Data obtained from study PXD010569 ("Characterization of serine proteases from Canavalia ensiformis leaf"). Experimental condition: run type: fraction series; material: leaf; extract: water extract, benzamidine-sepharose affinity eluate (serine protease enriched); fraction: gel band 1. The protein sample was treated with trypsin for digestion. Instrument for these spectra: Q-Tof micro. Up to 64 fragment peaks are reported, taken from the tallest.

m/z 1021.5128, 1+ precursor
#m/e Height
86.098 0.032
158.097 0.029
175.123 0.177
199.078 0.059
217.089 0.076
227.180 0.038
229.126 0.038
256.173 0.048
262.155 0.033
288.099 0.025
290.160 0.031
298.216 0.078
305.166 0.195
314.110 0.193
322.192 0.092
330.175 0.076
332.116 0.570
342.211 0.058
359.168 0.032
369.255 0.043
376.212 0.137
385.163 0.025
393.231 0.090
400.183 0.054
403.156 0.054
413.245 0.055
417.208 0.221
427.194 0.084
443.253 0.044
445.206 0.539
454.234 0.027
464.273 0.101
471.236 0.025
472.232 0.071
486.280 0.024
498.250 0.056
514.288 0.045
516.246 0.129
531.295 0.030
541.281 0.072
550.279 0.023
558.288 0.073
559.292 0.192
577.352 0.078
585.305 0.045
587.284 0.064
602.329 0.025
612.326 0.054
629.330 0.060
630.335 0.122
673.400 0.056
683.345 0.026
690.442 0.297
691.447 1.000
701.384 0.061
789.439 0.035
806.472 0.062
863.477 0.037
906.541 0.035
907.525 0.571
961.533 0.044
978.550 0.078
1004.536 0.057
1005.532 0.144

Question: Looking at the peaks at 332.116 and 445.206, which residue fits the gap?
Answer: Taking the difference yields 113.090, in agreement with leucine or isoleucine (L/I), residue mass 113.084.

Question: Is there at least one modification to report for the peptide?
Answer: No, nothing to report.

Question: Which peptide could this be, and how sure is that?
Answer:
- DTDILAAFR, 99%

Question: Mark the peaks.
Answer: 175.12: y1; 322.19: y2; 393.23: y3; 464.27: y4; 577.35: y5; 690.44: y6; 906.54: y8; 217.09: b2; 332.12: b3; 445.21: b4; 558.29: b5; 629.33: b6; 427.19: b4-18; 417.21: a4; 1004.54: precursor-17; 256.17: internal-LAA; 290.16: internal-AAF; 298.22: internal-ILA; 330.18: internal-TDI; 342.21: internal-DIL; 369.26: internal-ILAA; 413.25: internal-DILA; 443.25: internal-TDIL; 86.10: imm. L/I

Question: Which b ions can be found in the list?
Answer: b2, b3, b4, b5 and b6.

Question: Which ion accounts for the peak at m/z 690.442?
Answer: The peak at m/z 690.442 is assigned to y6, which represents the last 6 residues (ILAAFR), charge 1+.